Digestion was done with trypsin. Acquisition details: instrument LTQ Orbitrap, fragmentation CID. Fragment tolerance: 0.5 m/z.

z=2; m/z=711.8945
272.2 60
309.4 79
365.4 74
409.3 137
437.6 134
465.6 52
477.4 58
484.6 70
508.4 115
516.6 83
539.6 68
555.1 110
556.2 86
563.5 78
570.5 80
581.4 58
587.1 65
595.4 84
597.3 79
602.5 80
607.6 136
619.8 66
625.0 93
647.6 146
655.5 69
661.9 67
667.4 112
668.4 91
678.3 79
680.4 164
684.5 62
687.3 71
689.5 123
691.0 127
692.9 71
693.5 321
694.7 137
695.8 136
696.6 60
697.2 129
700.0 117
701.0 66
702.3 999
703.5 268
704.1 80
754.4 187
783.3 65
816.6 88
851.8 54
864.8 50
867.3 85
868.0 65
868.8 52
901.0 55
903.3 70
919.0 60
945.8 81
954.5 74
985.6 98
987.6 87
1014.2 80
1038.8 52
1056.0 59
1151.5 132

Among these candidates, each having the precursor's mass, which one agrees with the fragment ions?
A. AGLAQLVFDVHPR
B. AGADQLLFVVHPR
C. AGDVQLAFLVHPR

Choose B, AGADQLLFVVHPR.

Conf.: confident, 99%
Fragment ions: {"y2": 272.2, "y3": 409.3, "y4": 508.4, "y9^2+": 555.1, "y5": 607.6, "b12^2+": 625.0, "y6": 754.4, "b8": 816.6, "b11": 1151.5}